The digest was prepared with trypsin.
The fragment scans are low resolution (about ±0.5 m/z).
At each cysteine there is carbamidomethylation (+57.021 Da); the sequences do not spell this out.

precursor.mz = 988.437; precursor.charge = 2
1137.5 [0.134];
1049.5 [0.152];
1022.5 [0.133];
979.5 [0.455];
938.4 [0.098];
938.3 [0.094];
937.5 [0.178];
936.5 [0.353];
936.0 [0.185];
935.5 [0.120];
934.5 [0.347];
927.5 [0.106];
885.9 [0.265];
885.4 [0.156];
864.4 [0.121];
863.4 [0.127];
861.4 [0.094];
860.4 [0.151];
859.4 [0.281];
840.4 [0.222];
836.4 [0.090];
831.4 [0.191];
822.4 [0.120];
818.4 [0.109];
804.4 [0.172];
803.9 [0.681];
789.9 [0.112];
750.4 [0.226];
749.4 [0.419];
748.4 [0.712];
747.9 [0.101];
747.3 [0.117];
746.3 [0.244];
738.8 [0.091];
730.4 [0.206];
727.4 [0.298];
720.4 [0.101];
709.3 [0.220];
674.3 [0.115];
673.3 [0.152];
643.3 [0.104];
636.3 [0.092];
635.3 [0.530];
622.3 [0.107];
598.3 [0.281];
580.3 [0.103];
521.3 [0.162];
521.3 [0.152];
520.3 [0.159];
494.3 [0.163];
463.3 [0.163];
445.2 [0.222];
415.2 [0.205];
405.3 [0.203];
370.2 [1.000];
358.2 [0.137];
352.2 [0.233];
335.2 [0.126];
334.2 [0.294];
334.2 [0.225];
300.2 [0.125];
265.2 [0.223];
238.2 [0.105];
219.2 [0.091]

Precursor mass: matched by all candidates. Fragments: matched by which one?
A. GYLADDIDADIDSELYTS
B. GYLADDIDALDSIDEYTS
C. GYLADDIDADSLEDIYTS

Option C. Compare the matched b and y ions: 10 for A, 9 for B and 13 for C.

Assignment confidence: almost certain
Fragment matches: y3 370.2, y5 598.3, y6 727.4, y7 840.4, y8 927.5, b3 334.2, b4 405.3, b5 520.3, b6 635.3, b7 748.4, b8 863.4, b9 934.5, b10 1049.5, y3-H2O 352.2, y5-H2O 580.3, y6-H2O 709.3, y7-H2O 822.4, b7-H2O 730.4, a7 720.4, precursor-H2O++ 979.5, b6 isotope 636.3, b7 isotope 749.4, b9 isotope 935.5